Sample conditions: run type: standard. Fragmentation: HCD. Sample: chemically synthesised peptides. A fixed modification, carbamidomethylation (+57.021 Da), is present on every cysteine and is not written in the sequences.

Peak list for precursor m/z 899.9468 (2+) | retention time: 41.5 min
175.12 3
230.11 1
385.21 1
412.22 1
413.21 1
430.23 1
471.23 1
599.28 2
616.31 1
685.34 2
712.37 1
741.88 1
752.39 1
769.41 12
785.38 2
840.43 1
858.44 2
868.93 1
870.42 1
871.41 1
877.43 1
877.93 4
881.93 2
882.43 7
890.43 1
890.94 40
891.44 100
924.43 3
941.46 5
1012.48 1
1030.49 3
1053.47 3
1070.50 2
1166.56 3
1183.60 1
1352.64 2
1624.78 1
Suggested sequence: QTSLWLEGDYFRQR (confidence 99%)
PTMs: none
Chemical formula: C81H119N23O24
Theoretical neutral mass: 1797.8798 Da
Precursor mass error: -0.4 ppm
Explained intensity: 90%
Bonds covered: 8 of 13
Precursor neutral mass: 1797.879 Da
Interpreted peaks: y1 (175.12), b2 (230.11), b4-H2O (412.22), b4-NH3 (413.21), b4 (430.23), y7(2+) (471.23), b5-NH3 (599.28), b5 (616.31), y10(2+) (685.34), b6-NH3 (712.37), y11(2+) (741.88), y5-NH3 (752.39), y5 (769.41), b7-H2O (840.43), b7 (858.44), precursor-H2O(2+) (890.94), precursor-NH3(2+) (891.44), y7-NH3 (924.43), y7 (941.46), b9-H2O (1012.48), b9 (1030.49), y8-NH3 (1053.47), y8 (1070.50), y9-NH3 (1166.56), y9 (1183.60), y10-NH3 (1352.64), b13 (1624.78)